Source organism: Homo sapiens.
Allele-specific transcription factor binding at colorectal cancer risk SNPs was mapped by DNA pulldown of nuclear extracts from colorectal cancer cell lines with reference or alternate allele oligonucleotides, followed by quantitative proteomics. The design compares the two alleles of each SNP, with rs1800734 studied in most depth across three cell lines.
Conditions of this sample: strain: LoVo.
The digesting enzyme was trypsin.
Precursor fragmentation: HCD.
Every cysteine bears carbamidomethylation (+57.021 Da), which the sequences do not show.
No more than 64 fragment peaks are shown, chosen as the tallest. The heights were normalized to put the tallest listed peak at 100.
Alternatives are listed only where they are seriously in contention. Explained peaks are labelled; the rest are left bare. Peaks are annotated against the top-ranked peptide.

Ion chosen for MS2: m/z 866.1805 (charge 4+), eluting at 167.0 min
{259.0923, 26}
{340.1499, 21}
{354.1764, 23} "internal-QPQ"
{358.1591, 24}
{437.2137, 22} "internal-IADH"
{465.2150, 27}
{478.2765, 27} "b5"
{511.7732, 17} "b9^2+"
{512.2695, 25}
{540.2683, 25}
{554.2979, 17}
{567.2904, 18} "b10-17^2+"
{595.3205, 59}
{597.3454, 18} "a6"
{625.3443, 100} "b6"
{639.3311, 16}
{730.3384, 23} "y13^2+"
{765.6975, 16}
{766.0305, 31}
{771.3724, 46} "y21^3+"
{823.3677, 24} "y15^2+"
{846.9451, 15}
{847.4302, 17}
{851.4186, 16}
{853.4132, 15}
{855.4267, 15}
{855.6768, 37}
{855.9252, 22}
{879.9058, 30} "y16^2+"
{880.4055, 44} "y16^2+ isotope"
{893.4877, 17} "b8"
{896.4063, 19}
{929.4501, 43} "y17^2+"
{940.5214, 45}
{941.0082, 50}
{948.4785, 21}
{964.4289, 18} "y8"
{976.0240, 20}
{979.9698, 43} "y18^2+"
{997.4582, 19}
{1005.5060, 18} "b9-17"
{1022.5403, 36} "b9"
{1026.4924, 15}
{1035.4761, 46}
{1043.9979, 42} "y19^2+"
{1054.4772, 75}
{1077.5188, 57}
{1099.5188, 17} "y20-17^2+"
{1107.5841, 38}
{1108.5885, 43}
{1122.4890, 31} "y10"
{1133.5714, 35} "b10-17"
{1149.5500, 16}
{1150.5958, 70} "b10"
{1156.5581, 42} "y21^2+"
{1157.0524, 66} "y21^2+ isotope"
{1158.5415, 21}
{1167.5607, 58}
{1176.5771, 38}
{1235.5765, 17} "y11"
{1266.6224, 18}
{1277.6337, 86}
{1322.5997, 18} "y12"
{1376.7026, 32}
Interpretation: LGGLHFPK(+43.01)EQPQQTVIADHSLSASHMETTMK
Reliability: 65%
Other possibilities: (+43.01)-LGGLHFPKEQPQQTVIADHSLSASHMETTMK 30%
The fragments leave the site open.
Organism: Homo sapiens | Neutral mass: 3460.693 Da